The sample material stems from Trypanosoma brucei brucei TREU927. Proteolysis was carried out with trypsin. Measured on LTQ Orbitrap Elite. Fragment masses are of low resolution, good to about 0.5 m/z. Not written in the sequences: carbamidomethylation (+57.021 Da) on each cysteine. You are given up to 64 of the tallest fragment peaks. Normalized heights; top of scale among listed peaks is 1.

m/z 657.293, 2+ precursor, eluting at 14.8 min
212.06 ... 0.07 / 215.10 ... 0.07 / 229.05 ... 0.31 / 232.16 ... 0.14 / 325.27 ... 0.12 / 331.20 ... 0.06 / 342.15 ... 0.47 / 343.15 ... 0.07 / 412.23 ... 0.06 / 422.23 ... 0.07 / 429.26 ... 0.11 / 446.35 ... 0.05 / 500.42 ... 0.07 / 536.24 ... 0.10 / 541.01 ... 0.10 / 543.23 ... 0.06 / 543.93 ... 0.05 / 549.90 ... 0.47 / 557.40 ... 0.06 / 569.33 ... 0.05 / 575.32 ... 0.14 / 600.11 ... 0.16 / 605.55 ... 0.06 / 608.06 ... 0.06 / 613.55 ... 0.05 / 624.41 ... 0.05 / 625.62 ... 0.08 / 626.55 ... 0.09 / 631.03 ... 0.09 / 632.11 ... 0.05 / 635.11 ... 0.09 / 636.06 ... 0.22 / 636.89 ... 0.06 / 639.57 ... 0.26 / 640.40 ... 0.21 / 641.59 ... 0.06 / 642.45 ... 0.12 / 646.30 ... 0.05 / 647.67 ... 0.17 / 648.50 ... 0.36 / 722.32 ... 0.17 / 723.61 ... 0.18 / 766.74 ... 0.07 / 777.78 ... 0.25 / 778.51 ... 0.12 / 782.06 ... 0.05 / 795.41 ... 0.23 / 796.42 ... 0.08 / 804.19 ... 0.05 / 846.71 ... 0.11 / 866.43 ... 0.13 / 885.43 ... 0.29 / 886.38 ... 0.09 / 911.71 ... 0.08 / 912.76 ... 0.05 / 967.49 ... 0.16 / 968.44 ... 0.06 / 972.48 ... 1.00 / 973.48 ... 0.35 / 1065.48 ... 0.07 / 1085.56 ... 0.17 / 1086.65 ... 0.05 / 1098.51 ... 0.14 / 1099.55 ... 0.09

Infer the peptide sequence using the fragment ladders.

The 2+ precursor ion, m/z 657.293, has neutral mass 1312.571 Da.

The y series is read from the C-terminus and starts from water plus a proton (19.018):
y2 232.16: +213.14 = a mass that would fit G + R, or N + V
y3 331.20: +99.04 = V
y4 446.35: +115.15 = D
y5 575.32: +128.97 = E
y6 722.32: +147.00 = tentatively F, or M(+15.99)
y7 885.43: +163.11 = Y
y8 972.48: +87.05 = S
y9 1085.56: +113.08 = L/I
Intact peptide (MH+) less the final y ion: 228.02 = a mass that would fit D + L/I, or E + V, or M + P, or N + N

b-ion series, N-terminus onward, starting at 1.007 (a proton):
b2 229.05: +228.04 = a mass that would fit D + L/I, or E + V, or M + P, or N + N
b3 342.15: +113.10 = L/I
b4 429.26: +87.11 = S

Together the steps give [228.04 Da]LSY[147.00 Da]EDV[213.14 Da], with each open stretch written as its mass. Each L may be isoleucine.

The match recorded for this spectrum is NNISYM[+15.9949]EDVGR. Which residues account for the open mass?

228.04 Da is NN, whose residues add up to 228.086.
147.00 Da is M[+15.9949], whose residues add up to 147.035.
213.14 Da is GR, whose residues add up to 213.123.
Total: 1312.572 Da calculated, 1312.571 Da from the precursor.

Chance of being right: 0.99
Identified fragments:
212.06 b2-NH3
215.10 y2-NH3
229.05 b2
232.16 y2
325.27 b3-NH3
331.20 y3
342.15 b3
412.23 b4-NH3
429.26 b4
446.35 y4
543.23 y9++
557.40 y5-H2O
575.32 y5
648.50 prec-H2O++
722.32 y6
885.43 y7
886.38 y7 iso1
972.48 y8
973.48 y8 iso1
1065.48 b9-NH3
1085.56 y9
1086.65 y9 iso1